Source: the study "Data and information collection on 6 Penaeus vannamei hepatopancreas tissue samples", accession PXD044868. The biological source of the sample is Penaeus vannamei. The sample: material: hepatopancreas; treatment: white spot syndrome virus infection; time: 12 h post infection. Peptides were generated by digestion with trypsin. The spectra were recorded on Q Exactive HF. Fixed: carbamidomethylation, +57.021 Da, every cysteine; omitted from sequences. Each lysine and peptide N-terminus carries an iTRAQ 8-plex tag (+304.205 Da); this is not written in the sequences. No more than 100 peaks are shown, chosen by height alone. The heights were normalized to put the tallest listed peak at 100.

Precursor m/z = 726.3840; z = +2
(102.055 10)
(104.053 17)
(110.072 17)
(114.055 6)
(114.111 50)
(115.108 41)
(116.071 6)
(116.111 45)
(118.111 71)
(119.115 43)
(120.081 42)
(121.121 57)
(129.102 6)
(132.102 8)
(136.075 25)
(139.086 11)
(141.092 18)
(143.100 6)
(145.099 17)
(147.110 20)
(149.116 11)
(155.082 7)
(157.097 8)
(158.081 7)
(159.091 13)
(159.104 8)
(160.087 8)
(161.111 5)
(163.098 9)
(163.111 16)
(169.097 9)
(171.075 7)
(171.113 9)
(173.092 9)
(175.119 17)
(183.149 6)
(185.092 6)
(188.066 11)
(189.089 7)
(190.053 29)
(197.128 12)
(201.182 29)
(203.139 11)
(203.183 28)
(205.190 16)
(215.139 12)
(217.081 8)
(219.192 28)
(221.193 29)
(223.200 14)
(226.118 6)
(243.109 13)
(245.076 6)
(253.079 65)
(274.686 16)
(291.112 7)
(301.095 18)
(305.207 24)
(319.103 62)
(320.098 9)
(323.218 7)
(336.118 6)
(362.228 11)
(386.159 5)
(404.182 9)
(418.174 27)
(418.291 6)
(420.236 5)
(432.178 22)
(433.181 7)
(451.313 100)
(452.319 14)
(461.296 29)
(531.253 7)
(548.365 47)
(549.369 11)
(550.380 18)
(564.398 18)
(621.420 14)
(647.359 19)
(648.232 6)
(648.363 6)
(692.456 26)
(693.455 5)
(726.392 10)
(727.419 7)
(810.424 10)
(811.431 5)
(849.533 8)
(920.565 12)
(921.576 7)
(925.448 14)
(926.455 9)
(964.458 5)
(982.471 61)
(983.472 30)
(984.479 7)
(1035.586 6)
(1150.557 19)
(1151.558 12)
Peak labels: 132.102 = y1 +L, 203.139 = y2 +A, 362.228 = b1 +G, 461.296 = b2 +V, 647.359 = b4 +GE, 810.424 = b5 +Y, 925.448 = b6 +D, 982.471 = b7 +G, 1150.557 = b9 +PA, 964.458 = b7-H2O, 102.055 = imm E, 136.075 = imm Y, 114.111 = reporter ion, 115.108 = reporter ion, 116.111 = reporter ion, 118.111 = reporter ion, 119.115 = reporter ion, 121.121 = reporter ion, 648.363 = b4 M+1, 811.431 = b5 M+1, 926.455 = b6 M+1, 983.472 = b7 M+1, 984.479 = b7 M+2, 1151.558 = b9 M+1
Peptide: GVGEYDGPAVAL
Match confidence: 99%
Modifications: only the fixed ones; Calculated monoisotopic mass: 1450.7611 Da; Precursor error: -5.2 ppm; Bonds covered: 9 of 11; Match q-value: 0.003; Protein match: MAM domain-containing protein (C7M84_015675, A0A423SPZ7); Residues: 173-184; Protein's organism: Penaeus vannamei; Termini: one end was not made by the enzyme; Residues whose order the peaks leave open: G3-E4, P8-A9